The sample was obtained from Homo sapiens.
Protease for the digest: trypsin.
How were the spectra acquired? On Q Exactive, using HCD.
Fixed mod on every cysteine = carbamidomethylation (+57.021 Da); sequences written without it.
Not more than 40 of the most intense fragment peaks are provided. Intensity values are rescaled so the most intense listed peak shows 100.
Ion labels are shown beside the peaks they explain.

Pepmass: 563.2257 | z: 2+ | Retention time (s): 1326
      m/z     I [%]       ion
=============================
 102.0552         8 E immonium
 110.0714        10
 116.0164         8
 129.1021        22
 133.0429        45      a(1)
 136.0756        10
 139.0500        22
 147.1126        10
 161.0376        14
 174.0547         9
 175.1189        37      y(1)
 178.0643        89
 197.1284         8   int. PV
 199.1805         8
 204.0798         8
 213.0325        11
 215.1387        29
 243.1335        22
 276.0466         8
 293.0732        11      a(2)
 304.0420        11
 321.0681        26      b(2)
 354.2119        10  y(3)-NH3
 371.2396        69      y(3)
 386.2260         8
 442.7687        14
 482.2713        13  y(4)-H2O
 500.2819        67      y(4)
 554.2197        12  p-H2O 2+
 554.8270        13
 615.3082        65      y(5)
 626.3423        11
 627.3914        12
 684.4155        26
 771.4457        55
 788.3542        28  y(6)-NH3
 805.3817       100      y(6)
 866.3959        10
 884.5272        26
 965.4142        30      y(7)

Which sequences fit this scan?
1. CCW(+3.99)DEPVR [highly likely, 90%]

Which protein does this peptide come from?
Acyl-coenzyme A thioesterase 1 (ACOT1, Q86TX2), residues 13 to 20; number of other genes with the same peptide: 1.

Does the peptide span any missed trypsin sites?
None present.

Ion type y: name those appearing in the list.
y1, y3, y4, y5, y6 and y7.